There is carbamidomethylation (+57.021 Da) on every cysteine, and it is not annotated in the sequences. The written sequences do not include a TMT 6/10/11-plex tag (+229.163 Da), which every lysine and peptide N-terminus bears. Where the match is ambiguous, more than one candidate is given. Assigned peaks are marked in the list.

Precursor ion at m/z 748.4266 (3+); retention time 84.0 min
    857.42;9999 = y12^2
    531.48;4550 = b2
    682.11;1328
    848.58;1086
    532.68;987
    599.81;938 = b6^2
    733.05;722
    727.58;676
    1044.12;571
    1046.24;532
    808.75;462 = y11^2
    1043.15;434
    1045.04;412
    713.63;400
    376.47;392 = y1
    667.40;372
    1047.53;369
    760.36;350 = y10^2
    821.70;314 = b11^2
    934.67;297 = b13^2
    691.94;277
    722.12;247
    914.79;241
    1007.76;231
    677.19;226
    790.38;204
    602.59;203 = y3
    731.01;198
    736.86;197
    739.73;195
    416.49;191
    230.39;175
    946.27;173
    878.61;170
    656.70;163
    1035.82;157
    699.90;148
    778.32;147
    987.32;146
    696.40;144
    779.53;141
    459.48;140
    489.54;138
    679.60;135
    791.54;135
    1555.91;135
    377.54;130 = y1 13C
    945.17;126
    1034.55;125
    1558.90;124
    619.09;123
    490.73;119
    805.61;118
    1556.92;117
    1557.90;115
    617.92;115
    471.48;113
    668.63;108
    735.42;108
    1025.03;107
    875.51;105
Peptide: WDPPKDNGGSEILK
Confidence in the match: 0.99
Mods: only the fixed ones
Molecular formula: C93[13C]12H166N21[15N]3O29
Calculated mass: 2242.2566 Da
Intensity explained: 56%
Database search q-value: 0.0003
Measured neutral mass: 2242.258 Da
Stretches of unproven order: W1-D2, K5-D6, N7-E11

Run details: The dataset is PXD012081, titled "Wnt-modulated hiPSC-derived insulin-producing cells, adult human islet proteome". Sample from Homo sapiens. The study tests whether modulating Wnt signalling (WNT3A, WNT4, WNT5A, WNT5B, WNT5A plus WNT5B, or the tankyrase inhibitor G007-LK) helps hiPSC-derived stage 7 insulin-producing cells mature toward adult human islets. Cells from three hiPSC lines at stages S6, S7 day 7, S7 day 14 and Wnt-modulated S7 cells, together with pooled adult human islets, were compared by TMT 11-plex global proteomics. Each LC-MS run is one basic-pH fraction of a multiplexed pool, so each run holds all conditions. Sample conditions: run type: fraction series; material: hiPSC-derived pancreatic endocrine cells and adult pancreatic islets (mixed in TMT pool); extract: basic pH reversed-phase peptide fraction. Enzymatic digestion was performed using trypsin. Note that the data were acquired on Orbitrap Fusion with CID fragmentation. The fragment scans are low resolution (about ±0.5 m/z).